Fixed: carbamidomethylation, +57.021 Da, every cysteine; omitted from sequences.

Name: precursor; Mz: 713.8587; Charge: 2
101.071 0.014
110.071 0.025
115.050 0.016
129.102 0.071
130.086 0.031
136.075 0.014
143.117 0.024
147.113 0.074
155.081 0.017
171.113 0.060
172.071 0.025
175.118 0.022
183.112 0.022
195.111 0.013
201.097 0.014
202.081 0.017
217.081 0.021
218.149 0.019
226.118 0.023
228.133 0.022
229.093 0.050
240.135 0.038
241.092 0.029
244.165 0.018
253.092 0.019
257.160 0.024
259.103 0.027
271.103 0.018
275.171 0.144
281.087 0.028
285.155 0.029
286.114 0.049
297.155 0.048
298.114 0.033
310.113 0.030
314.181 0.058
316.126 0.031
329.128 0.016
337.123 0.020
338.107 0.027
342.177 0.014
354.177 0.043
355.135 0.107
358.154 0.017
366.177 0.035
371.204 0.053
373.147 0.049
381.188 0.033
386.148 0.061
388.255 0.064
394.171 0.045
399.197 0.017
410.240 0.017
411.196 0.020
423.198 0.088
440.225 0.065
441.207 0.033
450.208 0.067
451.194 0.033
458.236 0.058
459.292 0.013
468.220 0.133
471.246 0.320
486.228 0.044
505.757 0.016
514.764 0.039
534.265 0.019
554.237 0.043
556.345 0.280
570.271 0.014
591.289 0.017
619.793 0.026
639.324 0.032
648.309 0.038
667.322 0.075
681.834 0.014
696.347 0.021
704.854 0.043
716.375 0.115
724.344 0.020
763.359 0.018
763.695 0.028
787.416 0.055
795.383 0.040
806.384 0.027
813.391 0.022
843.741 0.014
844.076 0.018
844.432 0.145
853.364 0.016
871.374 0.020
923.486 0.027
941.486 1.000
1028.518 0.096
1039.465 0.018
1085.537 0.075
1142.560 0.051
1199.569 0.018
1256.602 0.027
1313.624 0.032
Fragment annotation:
175.118: y1
941.486: y8
471.246: y8++
1028.518: y9
514.764: y9++
1085.537: y10
115.050: b2
342.177: b5
399.197: b6
486.228: b7
923.486: y8-H2O
505.757: y9-H2O++
534.265: y10-H2O++
381.188: b6-H2O
468.220: b7-H2O
423.198: b10-NH3++
314.181: a5
371.204: a6
458.236: a7
704.854: precursor-H2O++
228.133: AGV internal
285.155: GAGV internal
136.075: Y immonium
Best hit: GGAGVGSM[+15.9949]TKIYGGR
Confidence: 85%
Next best: none found
Mods: oxidation on M8 | Chemical formula: C59H99N19O20S | Precursor error: -0.4 ppm | Share of listed intensity explained: 42% | Bond coverage: 5 of 14 | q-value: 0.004

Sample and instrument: Material from Mus musculus was analysed. Conditions of this sample: genotype: wild type; material: kidney; extract: integral membrane fraction (carbonate-extracted); time: adult. Cleaved with trypsin.